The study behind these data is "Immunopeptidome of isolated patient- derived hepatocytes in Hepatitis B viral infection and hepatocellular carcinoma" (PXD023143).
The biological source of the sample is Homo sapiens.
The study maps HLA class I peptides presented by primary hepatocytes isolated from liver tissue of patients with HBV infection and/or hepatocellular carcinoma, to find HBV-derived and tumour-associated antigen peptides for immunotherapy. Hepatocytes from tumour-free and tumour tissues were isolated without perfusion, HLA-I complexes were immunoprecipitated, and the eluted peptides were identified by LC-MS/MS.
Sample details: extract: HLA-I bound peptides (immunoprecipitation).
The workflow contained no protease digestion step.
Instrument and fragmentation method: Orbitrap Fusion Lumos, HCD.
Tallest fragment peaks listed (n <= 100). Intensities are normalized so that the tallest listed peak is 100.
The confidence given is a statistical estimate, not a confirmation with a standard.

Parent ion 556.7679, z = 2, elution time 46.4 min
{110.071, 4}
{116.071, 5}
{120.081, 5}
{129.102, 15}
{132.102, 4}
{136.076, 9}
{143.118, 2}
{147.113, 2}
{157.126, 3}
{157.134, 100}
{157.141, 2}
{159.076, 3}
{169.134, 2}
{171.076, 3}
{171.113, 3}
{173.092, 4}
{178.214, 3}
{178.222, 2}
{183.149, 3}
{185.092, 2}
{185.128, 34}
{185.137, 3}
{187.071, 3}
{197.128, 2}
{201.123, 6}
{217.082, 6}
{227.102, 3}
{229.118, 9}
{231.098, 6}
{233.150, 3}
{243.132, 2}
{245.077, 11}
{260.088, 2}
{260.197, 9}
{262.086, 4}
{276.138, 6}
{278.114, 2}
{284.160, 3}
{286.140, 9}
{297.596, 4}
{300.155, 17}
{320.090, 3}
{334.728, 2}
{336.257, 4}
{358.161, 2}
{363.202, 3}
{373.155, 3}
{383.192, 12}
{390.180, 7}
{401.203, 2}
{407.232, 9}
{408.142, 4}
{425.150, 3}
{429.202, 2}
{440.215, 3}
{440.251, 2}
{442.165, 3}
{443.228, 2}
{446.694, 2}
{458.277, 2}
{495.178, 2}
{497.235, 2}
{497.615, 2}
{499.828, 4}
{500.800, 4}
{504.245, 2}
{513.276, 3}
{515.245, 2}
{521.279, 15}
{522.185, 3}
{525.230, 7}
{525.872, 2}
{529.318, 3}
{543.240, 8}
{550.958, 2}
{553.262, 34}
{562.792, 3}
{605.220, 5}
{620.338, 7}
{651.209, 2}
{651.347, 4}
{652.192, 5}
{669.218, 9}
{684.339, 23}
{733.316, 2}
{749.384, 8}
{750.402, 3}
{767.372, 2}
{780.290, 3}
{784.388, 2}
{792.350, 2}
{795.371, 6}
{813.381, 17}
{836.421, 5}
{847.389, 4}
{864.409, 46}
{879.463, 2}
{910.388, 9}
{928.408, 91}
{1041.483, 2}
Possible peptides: {"ALDEYNM(+15.99)KI": "99%"}
Modified residues: oxidation on M7; Molecular formula: C48H77N11O17S; Theoretical neutral mass: 1111.5220 Da; Share of listed intensity explained: 62%; Bond coverage: 8 of 8; Precursor neutral mass: 1111.521 Da
Explained peaks: 132.102 = y1, 260.197 = y2, 407.232 = y3, 521.279 = y4, 684.339 = y5, 813.381 = y6, 928.408 = y7, 1041.483 = y8, 185.128 = b2, 300.155 = b3, 429.202 = b4, 504.245 = y4-17, 620.338 = y5-64, 749.384 = y6-64, 795.371 = y6-18, 864.409 = y7-64, 157.134 = a2, 401.203 = a4, 201.123 = LD-28 internal, 217.082 = DE-28 internal, 229.118 = LD internal, 245.077 = DE internal, 262.086 = NM(+15.99) internal, 276.138 = M(+15.99)K internal, 278.114 = YN internal, 358.161 = LDE internal, 390.180 = NM(+15.99)K internal, 408.142 = DEY internal, 425.150 = YNM(+15.99) internal, 522.185 = DEYN internal, 136.076 = immonium Y